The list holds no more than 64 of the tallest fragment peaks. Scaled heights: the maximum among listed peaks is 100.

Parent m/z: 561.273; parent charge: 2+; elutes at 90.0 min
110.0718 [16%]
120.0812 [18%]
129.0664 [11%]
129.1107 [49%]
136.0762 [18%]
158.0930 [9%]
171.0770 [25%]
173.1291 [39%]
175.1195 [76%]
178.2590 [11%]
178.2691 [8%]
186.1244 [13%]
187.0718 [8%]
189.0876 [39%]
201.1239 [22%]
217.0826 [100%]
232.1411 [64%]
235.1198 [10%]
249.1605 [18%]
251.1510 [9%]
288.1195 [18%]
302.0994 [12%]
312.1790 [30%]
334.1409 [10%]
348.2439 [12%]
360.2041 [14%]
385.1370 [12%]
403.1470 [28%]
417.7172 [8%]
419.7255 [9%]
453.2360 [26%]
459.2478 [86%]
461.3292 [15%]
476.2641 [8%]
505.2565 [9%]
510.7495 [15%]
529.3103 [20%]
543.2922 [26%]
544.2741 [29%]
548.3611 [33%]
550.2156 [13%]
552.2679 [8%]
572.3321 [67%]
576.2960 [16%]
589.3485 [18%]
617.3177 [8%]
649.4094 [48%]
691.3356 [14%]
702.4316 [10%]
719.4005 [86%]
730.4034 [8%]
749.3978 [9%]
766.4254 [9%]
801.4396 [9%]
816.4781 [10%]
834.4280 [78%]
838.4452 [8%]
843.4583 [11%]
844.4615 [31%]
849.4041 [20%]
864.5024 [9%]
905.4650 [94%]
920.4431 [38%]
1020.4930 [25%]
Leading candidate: TDADFIFHR (very strong, 99%)
Modifications: none; Theoretical neutral mass: 1120.5302 Da; Share of listed intensity explained: 55%; Bond coverage: 8 of 8; Protein match: Transcriptional regulator protein, GntR family (RHE_PB00038, Q2K1W4); Location: 159-167; Species: Rhizobium etli; Precursor neutral mass: 1120.531 Da; Order not shown by the fragments: none
Ions assigned: 110.0718 -> imm(H); 120.0812 -> imm(F); 158.0930 -> y1-NH3; 175.1195 -> y1; 187.0718 -> int. DA; 189.0876 -> a2; 217.0826 -> b2; 288.1195 -> b3; 302.0994 -> int. DAD; 312.1790 -> y2; 334.1409 -> int. ADF; 360.2041 -> y5++; 385.1370 -> b4-H2O; 403.1470 -> b4; 417.7172 -> y6++; 453.2360 -> y7++; 459.2478 -> y3; 510.7495 -> y8++; 550.2156 -> b5; 552.2679 -> prec-H2O++; 572.3321 -> y4; 719.4005 -> y5; 834.4280 -> y6; 905.4650 -> y7; 1020.4930 -> y8

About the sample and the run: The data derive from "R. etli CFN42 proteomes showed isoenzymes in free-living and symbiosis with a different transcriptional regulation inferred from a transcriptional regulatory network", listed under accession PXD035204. This one is from Rhizobium etli CFN 42. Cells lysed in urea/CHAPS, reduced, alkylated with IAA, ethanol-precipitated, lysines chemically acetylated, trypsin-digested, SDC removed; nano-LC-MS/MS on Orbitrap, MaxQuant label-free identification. Sample details: strain: CFN42; material: free-living cells; setting: free-living culture; time: 6 h growth; medium: minimal medium with ammonium chloride and succinate. For digestion, trypsin was used. MS2 spectra: HCD, acquired on LTQ.